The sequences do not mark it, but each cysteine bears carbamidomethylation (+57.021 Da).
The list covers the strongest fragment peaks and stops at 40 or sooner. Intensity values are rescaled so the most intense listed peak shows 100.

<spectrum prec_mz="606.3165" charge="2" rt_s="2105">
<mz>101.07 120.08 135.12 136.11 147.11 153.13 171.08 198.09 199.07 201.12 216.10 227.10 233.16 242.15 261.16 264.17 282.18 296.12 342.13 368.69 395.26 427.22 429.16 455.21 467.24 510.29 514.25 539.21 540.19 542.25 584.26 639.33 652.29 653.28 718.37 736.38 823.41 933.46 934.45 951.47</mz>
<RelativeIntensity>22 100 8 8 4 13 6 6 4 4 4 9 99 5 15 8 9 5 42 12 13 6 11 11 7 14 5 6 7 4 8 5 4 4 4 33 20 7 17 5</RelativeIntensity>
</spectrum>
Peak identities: 153.13 -> y1 +K[+6.0201], 282.18 -> y2 +E, 395.26 -> y3 +L, 510.29 -> y4 +D, 639.33 -> y5 +E, 736.38 -> y6 +P, 368.69 -> y6++, 823.41 -> y7 +S, 951.47 -> y8 +Q, 261.16 -> b2 +FI, 135.12 -> y1-H2O, 136.11 -> y1-NH3, 264.17 -> y2-H2O, 718.37 -> y6-H2O, 933.46 -> y8-H2O, 934.45 -> y8-NH3, 467.24 -> y8-H2O++, 233.16 -> a2, 198.09 -> internal QS-H2O, 216.10 -> internal QS, 227.10 -> internal PE, 242.15 -> internal IQ, 342.13 -> internal PED, 429.16 -> internal SPED, 455.21 -> internal PEDL, 584.26 -> internal PEDLE, 101.07 -> immonium Q, 120.08 -> immonium F
Candidate sequences: {"FIQSPEDLEK[+6.0201]": 0.99}
Modified residues: a heavy SILAC label on K10
Formula: C48[13C]6H84N12O19
Theoretical neutral mass: 1210.6177 Da
Error: +0.6 ppm
Backbone bonds with an ion: 8 of 9
Neutral mass: 1210.618 Da
Order not fixed by the main ion series: F1-I2

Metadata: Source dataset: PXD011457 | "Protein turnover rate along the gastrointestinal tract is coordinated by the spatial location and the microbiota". Organism(s): Mus musculus. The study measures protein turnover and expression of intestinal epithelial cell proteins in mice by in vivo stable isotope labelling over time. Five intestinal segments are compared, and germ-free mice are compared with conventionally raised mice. Recorded for this sample: treatment: germ-free. Cleaved with trypsin. Dissociation method: HCD.